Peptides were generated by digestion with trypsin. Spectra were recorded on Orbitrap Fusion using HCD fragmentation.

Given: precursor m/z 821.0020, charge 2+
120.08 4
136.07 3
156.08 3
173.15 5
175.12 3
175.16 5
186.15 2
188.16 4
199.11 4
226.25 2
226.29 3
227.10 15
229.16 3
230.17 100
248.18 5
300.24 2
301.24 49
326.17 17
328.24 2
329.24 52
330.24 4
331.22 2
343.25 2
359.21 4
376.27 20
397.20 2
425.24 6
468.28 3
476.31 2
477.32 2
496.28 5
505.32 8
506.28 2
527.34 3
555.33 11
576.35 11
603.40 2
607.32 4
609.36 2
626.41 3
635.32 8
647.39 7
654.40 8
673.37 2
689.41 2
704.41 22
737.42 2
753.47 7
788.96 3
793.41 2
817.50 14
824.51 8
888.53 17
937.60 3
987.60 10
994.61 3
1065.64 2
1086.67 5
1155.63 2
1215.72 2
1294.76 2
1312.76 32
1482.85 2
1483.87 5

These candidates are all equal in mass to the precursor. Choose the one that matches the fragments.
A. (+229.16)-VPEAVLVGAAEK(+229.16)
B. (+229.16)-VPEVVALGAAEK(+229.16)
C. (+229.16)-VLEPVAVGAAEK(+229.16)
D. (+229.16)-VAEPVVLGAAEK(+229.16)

Pick B, (+229.16)-VPEVVALGAAEK(+229.16). Matching the b and y ions to the spectrum gives 13 for A, 18 for B, 10 for C and 12 for D.

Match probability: 99%
Ions assigned: intact tag (230.17); b1 (329.24); a1 (301.24); y11 (1312.76); y5 (704.41); y1 (376.27); int. PEV (326.17); y7 (888.53); int. PE (227.10); y6 (817.50); b3 (555.33); y3 (576.35); y8 (987.60); y2 (505.32); b6 (824.51); b4 (654.40); b5 (753.47); y4 (647.39); int. PEVV (425.24); int. PEVVA (496.28); y9 (1086.67); int. PE-28 (199.11); b8 (994.61); a3 (527.34); a4 (626.41); b9 (1065.64); y10 (1215.72); int. PEVVAL (609.36); y11-18 (1294.76)